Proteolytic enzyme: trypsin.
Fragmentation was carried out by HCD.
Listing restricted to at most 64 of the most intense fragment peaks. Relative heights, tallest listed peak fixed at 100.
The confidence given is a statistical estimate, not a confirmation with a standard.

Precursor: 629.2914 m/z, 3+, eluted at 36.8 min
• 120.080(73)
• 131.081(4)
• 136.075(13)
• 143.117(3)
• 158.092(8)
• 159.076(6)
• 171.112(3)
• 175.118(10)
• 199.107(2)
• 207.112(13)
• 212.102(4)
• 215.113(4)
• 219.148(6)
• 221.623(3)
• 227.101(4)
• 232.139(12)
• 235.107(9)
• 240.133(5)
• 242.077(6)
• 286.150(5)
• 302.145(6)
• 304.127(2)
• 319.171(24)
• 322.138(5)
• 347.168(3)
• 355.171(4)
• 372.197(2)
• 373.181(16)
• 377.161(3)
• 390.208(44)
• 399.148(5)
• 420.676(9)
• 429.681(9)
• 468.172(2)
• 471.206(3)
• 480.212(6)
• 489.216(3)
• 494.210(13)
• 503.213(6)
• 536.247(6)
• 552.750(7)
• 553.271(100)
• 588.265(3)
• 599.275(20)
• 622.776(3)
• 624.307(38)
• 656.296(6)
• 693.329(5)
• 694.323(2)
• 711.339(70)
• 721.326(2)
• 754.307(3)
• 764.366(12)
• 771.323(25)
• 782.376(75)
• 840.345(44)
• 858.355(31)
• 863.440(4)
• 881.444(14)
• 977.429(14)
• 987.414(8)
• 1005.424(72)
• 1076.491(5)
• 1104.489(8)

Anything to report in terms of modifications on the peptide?
No, nothing to report.

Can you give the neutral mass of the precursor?
1884.852 Da; that is (m/z − 1.00728) times 3.

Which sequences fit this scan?
- RESPEGDSFVASAYASGR: high

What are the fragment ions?
120.080 [imm. F], 131.081 [internal AS-CO], 136.075 [imm. Y], 143.117 [internal VA-CO], 158.092 [y1-NH3+], 159.076 [internal AS], 171.112 [internal VA], 175.118 [y1+], 199.107 [internal PE-CO], 207.112 [internal SF-CO], 215.113 [y2-NH3+], 227.101 [internal PE], 232.139 [y2+], 235.107 [internal SF], 286.150 [b2+], 302.145 [y3-NH3+], 304.127 [internal SAY-H2O], 319.171 [y3+], 322.138 [internal SAY], 347.168 [y7-H2O++], 355.171 [b3-H2O+], 372.197 [y4-H2O+], 373.181 [b3+], 377.161 [b7-H2O++], 390.208 [y4+], 399.148 [internal PEGD], 420.676 [b8-H2O++], 429.681 [b8++], 494.210 [b9-H2O++], 503.213 [b9++], 536.247 [y5-NH3+], 552.750 [b10++], 553.271 [y5+], 588.265 [b11++], 599.275 [b5+], 622.776 [b12-H2O++], 624.307 [y6+], 656.296 [b6+], 693.329 [y7-H2O+], 711.339 [y7+], 764.366 [y8-H2O+], 771.323 [b7+], 782.376 [y8+], 840.345 [b8-H2O+], 858.355 [b8+], 863.440 [y9-H2O+], 881.444 [y9+], 977.429 [a9+], 987.414 [b9-H2O+], 1005.424 [b9+], 1076.491 [a10+], 1104.489 [b10+]

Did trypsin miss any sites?
The enzyme failed to cut after R1, giving a count of 1.

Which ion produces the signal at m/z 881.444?
You are looking at y9+ at m/z 881.444, which corresponds to the last 9 residues (VASAYASGR), charge 1+.

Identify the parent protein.
Protein naked cuticle homolog 2 (NKD2, Q969F2), residues 16 to 33.